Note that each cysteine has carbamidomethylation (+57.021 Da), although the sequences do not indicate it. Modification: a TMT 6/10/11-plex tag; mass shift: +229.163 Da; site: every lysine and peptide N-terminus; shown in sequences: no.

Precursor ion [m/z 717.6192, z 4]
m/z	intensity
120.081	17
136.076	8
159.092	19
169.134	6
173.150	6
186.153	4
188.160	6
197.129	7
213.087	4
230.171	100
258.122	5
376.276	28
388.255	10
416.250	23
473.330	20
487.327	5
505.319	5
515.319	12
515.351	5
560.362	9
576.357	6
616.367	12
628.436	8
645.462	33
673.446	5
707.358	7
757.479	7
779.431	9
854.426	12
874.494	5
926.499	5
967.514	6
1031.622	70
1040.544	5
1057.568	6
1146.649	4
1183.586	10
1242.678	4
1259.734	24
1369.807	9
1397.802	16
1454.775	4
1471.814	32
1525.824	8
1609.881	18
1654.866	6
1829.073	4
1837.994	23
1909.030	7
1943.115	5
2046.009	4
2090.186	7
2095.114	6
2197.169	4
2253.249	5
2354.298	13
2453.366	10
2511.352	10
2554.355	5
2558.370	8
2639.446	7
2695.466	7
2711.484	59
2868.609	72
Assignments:
* 376.28 = y1
* 505.32 = y2
* 576.36 = y3
* 416.25 = b1
* 1525.82 = b9
* 1654.87 = b10
* 2046.01 = b13
* 388.26 = a1
* 120.08 = Imm-F
* 159.09 = Imm-W
* 230.17 = whole tag
Call: WGFTKFNADEFEDM[+15.9949]VAEK
Probability correct: 0.90
Modifications: oxidation on M14; Calculated mass: 2866.4456 Da; Mass error: +0.7 ppm; Matched intensity: 26%; Cleavages seen: 7 of 17; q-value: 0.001; Protein: Large ribosomal subunit protein uL16 (RPL10, P27635); Measured neutral mass: 2866.448 Da

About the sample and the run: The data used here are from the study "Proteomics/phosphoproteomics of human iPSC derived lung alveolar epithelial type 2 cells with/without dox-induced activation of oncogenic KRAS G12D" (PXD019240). The sample comes from Homo sapiens. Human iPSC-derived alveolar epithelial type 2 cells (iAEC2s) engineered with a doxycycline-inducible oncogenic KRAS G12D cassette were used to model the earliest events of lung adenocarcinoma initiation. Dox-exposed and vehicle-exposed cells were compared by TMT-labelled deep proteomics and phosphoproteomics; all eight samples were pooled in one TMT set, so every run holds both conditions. Recorded for this sample: strain: iPSC line with NKX2-1 GFP and SFTPC tdTomato reporters; material: iPSC-derived alveolar epithelial type 2 cells; genotype: doxycycline-inducible KRAS G12D in AAVS1; extract: whole proteome; tmt mix: doxycycline vs vehicle. Enzyme: trypsin. Source instrument: Q Exactive HF-X. The software merged each recognised isotope cluster into one peak at charge 1.